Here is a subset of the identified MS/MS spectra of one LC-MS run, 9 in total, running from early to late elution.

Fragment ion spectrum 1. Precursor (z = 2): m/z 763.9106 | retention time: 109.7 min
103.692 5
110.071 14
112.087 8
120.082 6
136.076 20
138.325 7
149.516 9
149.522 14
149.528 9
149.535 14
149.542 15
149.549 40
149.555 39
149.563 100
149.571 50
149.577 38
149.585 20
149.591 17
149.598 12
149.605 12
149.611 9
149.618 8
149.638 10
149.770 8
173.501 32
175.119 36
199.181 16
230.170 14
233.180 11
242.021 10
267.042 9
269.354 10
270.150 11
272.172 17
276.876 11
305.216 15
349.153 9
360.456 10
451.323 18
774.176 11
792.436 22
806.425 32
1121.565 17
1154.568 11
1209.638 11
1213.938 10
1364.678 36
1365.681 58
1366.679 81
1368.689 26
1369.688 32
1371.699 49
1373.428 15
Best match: [TMTpro]-TAEEAYNAVVR
Estimated confidence: 0.90
Peak identities:
103.692 5 ?
110.071 14 ?
112.087 8 immonium R-NH3
120.082 6 ?
136.076 20 immonium Y
138.325 7 ?
149.516 9 ?
149.522 14 ?
149.528 9 ?
149.535 14 ?
149.542 15 ?
149.549 40 ?
149.555 39 ?
149.563 100 ?
149.571 50 ?
149.577 38 ?
149.585 20 ?
149.591 17 ?
149.598 12 ?
149.605 12 ?
149.611 9 ?
149.618 8 ?
149.638 10 ?
149.770 8 ?
173.501 32 ?
175.119 36 y1
199.181 16 ?
230.170 14 ?
233.180 11 ?
242.021 10 ?
267.042 9 ?
269.354 10 ?
270.150 11 ?
272.172 17 ?
276.876 11 ?
305.216 15 intact tag
349.153 9 ?
360.456 10 ?
451.323 18 ?
774.176 11 ?
792.436 22 y7
806.425 32 b5
1121.565 17 y10
1154.568 11 b8
1209.638 11 ?
1213.938 10 ?
1364.678 36 ?
1365.681 58 ?
1366.679 81 ?
1368.689 26 ?
1369.688 32 ?
1371.699 49 ?
1373.428 15 ?

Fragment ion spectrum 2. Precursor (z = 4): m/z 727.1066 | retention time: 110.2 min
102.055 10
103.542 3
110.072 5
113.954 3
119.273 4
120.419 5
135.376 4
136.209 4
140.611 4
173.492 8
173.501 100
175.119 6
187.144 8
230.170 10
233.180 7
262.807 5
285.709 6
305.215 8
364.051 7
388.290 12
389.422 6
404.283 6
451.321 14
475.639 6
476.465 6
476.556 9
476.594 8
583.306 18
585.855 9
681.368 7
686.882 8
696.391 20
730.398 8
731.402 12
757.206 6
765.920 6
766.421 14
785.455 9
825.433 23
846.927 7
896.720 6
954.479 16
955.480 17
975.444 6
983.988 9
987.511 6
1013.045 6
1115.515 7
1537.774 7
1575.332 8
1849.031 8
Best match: [TMTpro]-YDLEEC[Carbamidomethyl]TC[Carbamidomethyl]ASSDGK[TMTpro]DDK[TMTpro]
Estimated confidence: 0.99
Peak identities:
102.055 10 immonium E
103.542 3 ?
110.072 5 ?
113.954 3 ?
119.273 4 ?
120.419 5 ?
135.376 4 ?
136.209 4 ?
140.611 4 ?
173.492 8 ?
173.501 100 ?
175.119 6 ?
187.144 8 ?
230.170 10 ?
233.180 7 ?
262.807 5 ?
285.709 6 ?
305.215 8 intact tag
364.051 7 ?
388.290 12 ?
389.422 6 ?
404.283 6 ?
451.321 14 y1
475.639 6 ?
476.465 6 ?
476.556 9 ?
476.594 8 ?
583.306 18 b2
585.855 9 y5^2+
681.368 7 y3
686.882 8 y7^2+
696.391 20 b3
730.398 8 y8^2+
731.402 12 ?
757.206 6 ?
765.920 6 y9^2+
766.421 14 ?
785.455 9 ?
825.433 23 b4
846.927 7 ?
896.720 6 ?
954.479 16 b5
955.480 17 b5 13C
975.444 6 ?
983.988 9 ?
987.511 6 ?
1013.045 6 ?
1115.515 7 ?
1537.774 7 ?
1575.332 8 ?
1849.031 8 ?

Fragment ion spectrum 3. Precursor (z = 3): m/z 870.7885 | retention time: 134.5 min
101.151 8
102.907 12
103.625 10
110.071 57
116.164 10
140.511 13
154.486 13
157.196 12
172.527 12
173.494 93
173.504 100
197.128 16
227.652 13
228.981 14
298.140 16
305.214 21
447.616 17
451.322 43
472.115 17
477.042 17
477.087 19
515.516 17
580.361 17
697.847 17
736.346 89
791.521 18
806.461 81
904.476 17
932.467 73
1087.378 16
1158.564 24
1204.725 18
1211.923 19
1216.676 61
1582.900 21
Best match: [TMTpro]-NDSDPVPEHVPAELPEEK[TMTpro]
Estimated confidence: 0.90
Peak identities:
101.151 8 ?
102.907 12 ?
103.625 10 ?
110.071 57 immonium H
116.164 10 ?
140.511 13 ?
154.486 13 ?
157.196 12 ?
172.527 12 ?
173.494 93 ?
173.504 100 ?
197.128 16 PV internal
227.652 13 ?
228.981 14 ?
298.140 16 PAE internal
305.214 21 intact tag
447.616 17 ?
451.322 43 y1
472.115 17 ?
477.042 17 ?
477.087 19 ?
515.516 17 ?
580.361 17 y2
697.847 17 b10^2+
736.346 89 b4
791.521 18 ?
806.461 81 y4
904.476 17 a6
932.467 73 b6
1087.378 16 ?
1158.564 24 b8
1204.725 18 ?
1211.923 19 ?
1216.676 61 y8
1582.900 21 ?

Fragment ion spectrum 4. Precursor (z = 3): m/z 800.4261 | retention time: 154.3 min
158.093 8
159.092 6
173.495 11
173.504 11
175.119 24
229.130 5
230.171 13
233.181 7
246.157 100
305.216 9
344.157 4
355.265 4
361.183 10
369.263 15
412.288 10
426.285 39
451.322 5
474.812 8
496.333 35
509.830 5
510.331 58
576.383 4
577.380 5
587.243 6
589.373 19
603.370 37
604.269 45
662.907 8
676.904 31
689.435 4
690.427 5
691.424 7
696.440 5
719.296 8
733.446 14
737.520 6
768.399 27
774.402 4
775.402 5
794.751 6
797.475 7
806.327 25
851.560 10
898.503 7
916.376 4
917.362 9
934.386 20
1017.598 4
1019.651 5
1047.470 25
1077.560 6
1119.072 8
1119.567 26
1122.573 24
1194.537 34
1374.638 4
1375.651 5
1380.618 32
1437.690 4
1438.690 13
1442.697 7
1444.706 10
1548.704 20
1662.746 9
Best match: [TMTpro]-K[TMTpro]NPAWFLQSDNEDAR
Estimated confidence: 0.99
Peak identities:
158.093 8 y1-NH3
159.092 6 immonium W
173.495 11 ?
173.504 11 ?
175.119 24 y1
229.130 5 y2-NH3
230.171 13 ?
233.181 7 ?
246.157 100 y2
305.216 9 intact tag
344.157 4 y3-NH3
355.265 4 ?
361.183 10 y3
369.263 15 b1^2+
412.288 10 ?
426.285 39 b2^2+
451.322 5 ?
474.812 8 b3^2+
496.333 35 ?
509.830 5 ?
510.331 58 b4^2+
576.383 4 ?
577.380 5 ?
587.243 6 y5-NH3
589.373 19 ?
603.370 37 b5^2+
604.269 45 y5
662.907 8 ?
676.904 31 b6^2+
689.435 4 ?
690.427 5 ?
691.424 7 ?
696.440 5 ?
719.296 8 y6
733.446 14 b7^2+
737.520 6 b1
768.399 27 ?
774.402 4 ?
775.402 5 ?
794.751 6 precursor-NH3^3+
797.475 7 b8^2+
806.327 25 y7
851.560 10 b2
898.503 7 b10^2+
916.376 4 y8-H2O
917.362 9 y8-NH3
934.386 20 y8
1017.598 4 ?
1019.651 5 b4
1047.470 25 y9
1077.560 6 b13^2+
1119.072 8 ?
1119.567 26 ?
1122.573 24 ?
1194.537 34 y10
1374.638 4 ?
1375.651 5 ?
1380.618 32 y11
1437.690 4 ?
1438.690 13 ?
1442.697 7 ?
1444.706 10 ?
1548.704 20 y13
1662.746 9 y14

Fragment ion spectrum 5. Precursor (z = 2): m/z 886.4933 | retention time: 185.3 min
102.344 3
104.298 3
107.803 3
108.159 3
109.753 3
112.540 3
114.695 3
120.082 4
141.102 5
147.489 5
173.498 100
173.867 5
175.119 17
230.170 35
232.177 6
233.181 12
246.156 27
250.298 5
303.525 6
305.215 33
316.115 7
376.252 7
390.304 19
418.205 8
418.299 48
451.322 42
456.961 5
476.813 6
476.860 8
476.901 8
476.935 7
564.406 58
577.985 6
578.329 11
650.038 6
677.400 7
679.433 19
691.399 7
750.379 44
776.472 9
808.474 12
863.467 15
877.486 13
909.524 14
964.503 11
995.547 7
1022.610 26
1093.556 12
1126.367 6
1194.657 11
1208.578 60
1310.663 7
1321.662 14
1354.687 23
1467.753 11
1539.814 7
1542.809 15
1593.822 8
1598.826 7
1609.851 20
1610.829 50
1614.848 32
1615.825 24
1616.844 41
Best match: [TMTpro]-LC[Carbamidomethyl]GDLTEDLK[TMTpro]
Estimated confidence: 0.99
Peak identities:
102.344 3 ?
104.298 3 ?
107.803 3 ?
108.159 3 ?
109.753 3 ?
112.540 3 ?
114.695 3 ?
120.082 4 ?
141.102 5 ?
147.489 5 ?
173.498 100 ?
173.867 5 ?
175.119 17 ?
230.170 35 ?
232.177 6 ?
233.181 12 ?
246.156 27 ?
250.298 5 ?
303.525 6 ?
305.215 33 intact tag
316.115 7 ?
376.252 7 ?
390.304 19 a1
418.205 8 ?
418.299 48 b1
451.322 42 y1
456.961 5 ?
476.813 6 ?
476.860 8 ?
476.901 8 ?
476.935 7 ?
564.406 58 y2
577.985 6 ?
578.329 11 b2
650.038 6 ?
677.400 7 ?
679.433 19 y3
691.399 7 ?
750.379 44 b4
776.472 9 ?
808.474 12 y4
863.467 15 b5
877.486 13 precursor-H2O^2+
909.524 14 y5
964.503 11 b6
995.547 7 ?
1022.610 26 y6
1093.556 12 b7
1126.367 6 ?
1194.657 11 y8
1208.578 60 b8
1310.663 7 ?
1321.662 14 b9
1354.687 23 y9
1467.753 11 ?
1539.814 7 ?
1542.809 15 ?
1593.822 8 ?
1598.826 7 ?
1609.851 20 ?
1610.829 50 ?
1614.848 32 ?
1615.825 24 ?
1616.844 41 ?

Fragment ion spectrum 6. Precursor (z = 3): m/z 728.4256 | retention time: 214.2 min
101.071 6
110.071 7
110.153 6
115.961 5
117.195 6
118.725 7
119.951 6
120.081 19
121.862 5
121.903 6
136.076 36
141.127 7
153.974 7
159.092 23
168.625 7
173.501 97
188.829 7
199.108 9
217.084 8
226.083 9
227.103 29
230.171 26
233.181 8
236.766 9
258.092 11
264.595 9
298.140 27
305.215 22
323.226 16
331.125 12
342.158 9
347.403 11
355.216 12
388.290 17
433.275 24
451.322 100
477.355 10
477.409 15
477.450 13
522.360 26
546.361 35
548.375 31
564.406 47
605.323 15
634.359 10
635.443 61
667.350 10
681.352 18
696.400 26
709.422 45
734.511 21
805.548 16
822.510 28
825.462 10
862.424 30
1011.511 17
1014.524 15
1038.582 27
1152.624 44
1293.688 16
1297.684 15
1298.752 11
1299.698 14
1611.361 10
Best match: [TMTpro]-QIYLTDNPEAVAIK[TMTpro]
Estimated confidence: 0.99
Peak identities:
101.071 6 immonium Q
110.071 7 ?
110.153 6 ?
115.961 5 ?
117.195 6 ?
118.725 7 ?
119.951 6 ?
120.081 19 ?
121.862 5 ?
121.903 6 ?
136.076 36 immonium Y
141.127 7 ?
153.974 7 ?
159.092 23 ?
168.625 7 ?
173.501 97 ?
188.829 7 ?
199.108 9 ?
217.084 8 ?
226.083 9 ?
227.103 29 ?
230.171 26 ?
233.181 8 ?
236.766 9 ?
258.092 11 ?
264.595 9 ?
298.140 27 PEA internal
305.215 22 intact tag
323.226 16 ?
331.125 12 TDN internal
342.158 9 ?
347.403 11 ?
355.216 12 ?
388.290 17 ?
433.275 24 b1
451.322 100 y1
477.355 10 ?
477.409 15 ?
477.450 13 ?
522.360 26 ?
546.361 35 b2
548.375 31 ?
564.406 47 y2
605.323 15 ?
634.359 10 ?
635.443 61 y3
667.350 10 ?
681.352 18 ?
696.400 26 ?
709.422 45 b3
734.511 21 y4
805.548 16 y5
822.510 28 b4
825.462 10 ?
862.424 30 ?
1011.511 17 ?
1014.524 15 ?
1038.582 27 b6
1152.624 44 b7
1293.688 16 ?
1297.684 15 ?
1298.752 11 ?
1299.698 14 ?
1611.361 10 ?

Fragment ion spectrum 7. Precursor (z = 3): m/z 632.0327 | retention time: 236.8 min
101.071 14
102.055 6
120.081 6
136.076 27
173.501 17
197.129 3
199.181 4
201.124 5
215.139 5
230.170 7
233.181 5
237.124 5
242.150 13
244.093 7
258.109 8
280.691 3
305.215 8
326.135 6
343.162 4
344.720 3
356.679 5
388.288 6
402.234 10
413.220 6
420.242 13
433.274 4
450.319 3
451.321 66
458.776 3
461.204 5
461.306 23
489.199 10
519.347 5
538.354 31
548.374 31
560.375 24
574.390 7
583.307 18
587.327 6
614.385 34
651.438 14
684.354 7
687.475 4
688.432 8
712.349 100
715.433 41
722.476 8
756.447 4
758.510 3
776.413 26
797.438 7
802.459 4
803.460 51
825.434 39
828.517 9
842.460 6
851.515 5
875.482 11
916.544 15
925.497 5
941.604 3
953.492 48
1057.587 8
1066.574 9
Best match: [TMTpro]-DYELQLITYK[TMTpro]
Estimated confidence: 0.99
Peak identities:
101.071 14 immonium Q
102.055 6 immonium E
120.081 6 ?
136.076 27 immonium Y
173.501 17 ?
197.129 3 IT-H2O internal
199.181 4 ?
201.124 5 ?
215.139 5 IT internal
230.170 7 ?
233.181 5 ?
237.124 5 ?
242.150 13 LQ internal
244.093 7 ?
258.109 8 ?
280.691 3 ?
305.215 8 intact tag
326.135 6 ?
343.162 4 ?
344.720 3 ?
356.679 5 ?
388.288 6 ?
402.234 10 ?
413.220 6 ?
420.242 13 b1
433.274 4 ?
450.319 3 ?
451.321 66 y1
458.776 3 ?
461.204 5 ?
461.306 23 ?
489.199 10 ?
519.347 5 ?
538.354 31 ?
548.374 31 ?
560.375 24 ?
574.390 7 ?
583.307 18 b2
587.327 6 ?
614.385 34 y2
651.438 14 ?
684.354 7 a3
687.475 4 ?
688.432 8 ?
712.349 100 b3
715.433 41 y3
722.476 8 ?
756.447 4 ?
758.510 3 ?
776.413 26 ?
797.438 7 a4
802.459 4 ?
803.460 51 ?
825.434 39 b4
828.517 9 y4
842.460 6 ?
851.515 5 ?
875.482 11 ?
916.544 15 ?
925.497 5 a5
941.604 3 y5
953.492 48 b5
1057.587 8 ?
1066.574 9 b6

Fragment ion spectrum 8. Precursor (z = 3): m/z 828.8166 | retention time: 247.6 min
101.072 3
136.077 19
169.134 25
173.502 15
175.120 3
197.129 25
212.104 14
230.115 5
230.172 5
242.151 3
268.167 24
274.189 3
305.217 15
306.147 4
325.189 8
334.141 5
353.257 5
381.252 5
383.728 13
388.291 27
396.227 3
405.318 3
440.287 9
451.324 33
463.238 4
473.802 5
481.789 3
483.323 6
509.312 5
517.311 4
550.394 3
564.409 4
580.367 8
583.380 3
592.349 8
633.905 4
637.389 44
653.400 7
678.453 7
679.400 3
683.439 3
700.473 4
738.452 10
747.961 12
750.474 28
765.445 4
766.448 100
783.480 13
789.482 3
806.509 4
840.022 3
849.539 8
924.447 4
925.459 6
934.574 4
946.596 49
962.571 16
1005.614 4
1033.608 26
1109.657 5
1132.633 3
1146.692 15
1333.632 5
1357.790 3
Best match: [Acetyl]-AGYK[TMTpro]PVAIQTYPVLGEK[TMTpro]
Estimated confidence: 0.99
Peak identities:
101.072 3 immonium Q
136.077 19 immonium Y
169.134 25 PV-CO internal
173.502 15 ?
175.120 3 ?
197.129 25 PV internal
212.104 14 QT-H2O internal
230.115 5 QT internal
230.172 5 ?
242.151 3 IQ internal
268.167 24 PVA internal
274.189 3 ?
305.217 15 intact tag
306.147 4 a3
325.189 8 ?
334.141 5 b3
353.257 5 ?
381.252 5 PVAI internal
383.728 13 b4^2+
388.291 27 ?
396.227 3 ?
405.318 3 ?
440.287 9 ?
451.324 33 y1
463.238 4 ?
473.802 5 y6^2+
481.789 3 b6^2+
483.323 6 ?
509.312 5 PVAIQ internal
517.311 4 b7^2+
550.394 3 ?
564.409 4 ?
580.367 8 y2
583.380 3 ?
592.349 8 ?
633.905 4 ?
637.389 44 y3
653.400 7 GYK[TMTpro] internal
678.453 7 ?
679.400 3 b10-H2O^2+
683.439 3 ?
700.473 4 K[TMTpro]PVA internal
738.452 10 a4
747.961 12 ?
750.474 28 y4
765.445 4 ?
766.448 100 b4
783.480 13 ?
789.482 3 ?
806.509 4 ?
840.022 3 ?
849.539 8 y5
924.447 4 ?
925.459 6 ?
934.574 4 a6
946.596 49 y6
962.571 16 b6
1005.614 4 a7
1033.608 26 b7
1109.657 5 y7
1132.633 3 ?
1146.692 15 b8
1333.632 5 ?
1357.790 3 b10-H2O

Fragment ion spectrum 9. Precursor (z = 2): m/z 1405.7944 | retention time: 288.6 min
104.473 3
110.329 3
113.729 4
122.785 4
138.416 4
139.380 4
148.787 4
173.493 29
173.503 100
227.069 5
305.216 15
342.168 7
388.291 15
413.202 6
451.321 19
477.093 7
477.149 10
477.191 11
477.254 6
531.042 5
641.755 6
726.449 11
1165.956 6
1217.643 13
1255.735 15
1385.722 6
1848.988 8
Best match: [Acetyl]-ADLANEEK[TMTpro]PAVAPSVFVFQK[TMTpro]
Estimated confidence: 0.90
Peak identities:
104.473 3 ?
110.329 3 ?
113.729 4 ?
122.785 4 ?
138.416 4 ?
139.380 4 ?
148.787 4 ?
173.493 29 ?
173.503 100 ?
227.069 5 ?
305.216 15 intact tag
342.168 7 b3
388.291 15 ?
413.202 6 b4
451.321 19 y1
477.093 7 ?
477.149 10 ?
477.191 11 ?
477.254 6 ?
531.042 5 ?
641.755 6 ?
726.449 11 y3
1165.956 6 ?
1217.643 13 b8
1255.735 15 y8
1385.722 6 b10
1848.988 8 ?

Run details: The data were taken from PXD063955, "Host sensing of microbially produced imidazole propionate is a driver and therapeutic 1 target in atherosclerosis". The analysed material came from Mus musculus. Digested with trypsin. Fragmentation: HCD; instrument: Orbitrap Fusion.